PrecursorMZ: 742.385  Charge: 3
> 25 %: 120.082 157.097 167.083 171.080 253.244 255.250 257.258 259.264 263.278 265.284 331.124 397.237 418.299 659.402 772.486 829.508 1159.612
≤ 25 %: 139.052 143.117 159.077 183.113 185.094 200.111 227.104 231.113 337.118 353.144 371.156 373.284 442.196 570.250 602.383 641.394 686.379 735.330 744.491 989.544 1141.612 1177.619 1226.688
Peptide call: [TMTpro]-LPSGLGC[Carbamidomethyl]STILSPEGSAQF
Probability: 90%
PTMs: a TMTpro tag on the N-terminus and carbamidomethylation on C7 | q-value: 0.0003 | Observed mass: 2224.133 Da | Specificity: one end was not made by the enzyme | Stretches of unproven order: P2-S3, S8-T9, I10-S12, P13-F19
Fragment annotation: imm. F (120.082), int SPEG (371.156), b1 (418.299), int PEGSA (442.196), int PEGSAQ (570.250), b3 (602.383), b4-H2O (641.394), b4 (659.402), y7 (735.330), a5 (744.491), b5 (772.486), b6 (829.508), b7 (989.544), b9-H2O (1159.612), b9 (1177.619)

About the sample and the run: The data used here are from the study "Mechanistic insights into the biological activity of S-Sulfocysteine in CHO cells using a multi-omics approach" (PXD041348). The sample material stems from Cricetulus griseus. Conditions of this sample: run type: fraction series; strain: CHO-K1 GS; material: cells; extract: tryptic peptides, high pH reversed-phase fraction; fraction: fraction 3. Digestion: trypsin. The instrument used was timsTOF Pro.